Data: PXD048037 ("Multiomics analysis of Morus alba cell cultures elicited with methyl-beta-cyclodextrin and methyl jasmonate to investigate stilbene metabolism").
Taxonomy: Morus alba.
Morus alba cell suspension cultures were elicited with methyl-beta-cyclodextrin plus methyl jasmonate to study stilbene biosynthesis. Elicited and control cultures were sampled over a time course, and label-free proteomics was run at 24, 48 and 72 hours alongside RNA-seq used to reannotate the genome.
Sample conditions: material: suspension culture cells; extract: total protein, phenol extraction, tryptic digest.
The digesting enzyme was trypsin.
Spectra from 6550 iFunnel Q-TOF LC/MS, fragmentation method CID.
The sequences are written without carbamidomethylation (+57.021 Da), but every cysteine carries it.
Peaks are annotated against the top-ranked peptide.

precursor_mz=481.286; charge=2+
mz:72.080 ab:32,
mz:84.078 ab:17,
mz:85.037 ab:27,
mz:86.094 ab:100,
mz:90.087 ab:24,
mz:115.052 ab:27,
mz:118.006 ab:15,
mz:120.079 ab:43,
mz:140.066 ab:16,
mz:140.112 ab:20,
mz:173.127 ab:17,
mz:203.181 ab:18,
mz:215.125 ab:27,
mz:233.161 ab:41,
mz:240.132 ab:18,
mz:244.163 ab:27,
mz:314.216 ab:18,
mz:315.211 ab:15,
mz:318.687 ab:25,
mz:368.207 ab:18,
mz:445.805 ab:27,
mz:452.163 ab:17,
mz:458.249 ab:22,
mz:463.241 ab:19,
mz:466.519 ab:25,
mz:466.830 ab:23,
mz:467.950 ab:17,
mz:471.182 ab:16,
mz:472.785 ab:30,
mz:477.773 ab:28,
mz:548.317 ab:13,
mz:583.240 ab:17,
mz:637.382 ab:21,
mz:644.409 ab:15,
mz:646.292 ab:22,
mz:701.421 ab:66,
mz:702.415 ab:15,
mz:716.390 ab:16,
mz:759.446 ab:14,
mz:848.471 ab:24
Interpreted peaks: 72.080 V immonium; 86.094 L/I immonium; 120.079 F immonium; 233.161 a2; 244.163 y2; 472.785 prec-NH3++; 644.409 y6; 701.421 y7; 848.471 y8
Peptide call: IFGTLVSPK
Assignment confidence: 0.90
Not ruled out: none close
Modified residues: none
Elemental formula: C46H76N10O12
Calculated monoisotopic mass: 960.5644 Da
Cleavages seen: 4 of 8
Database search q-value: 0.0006
Observed mass: 960.557 Da
Order not fixed by the main ion series: T4-S7, P8-K9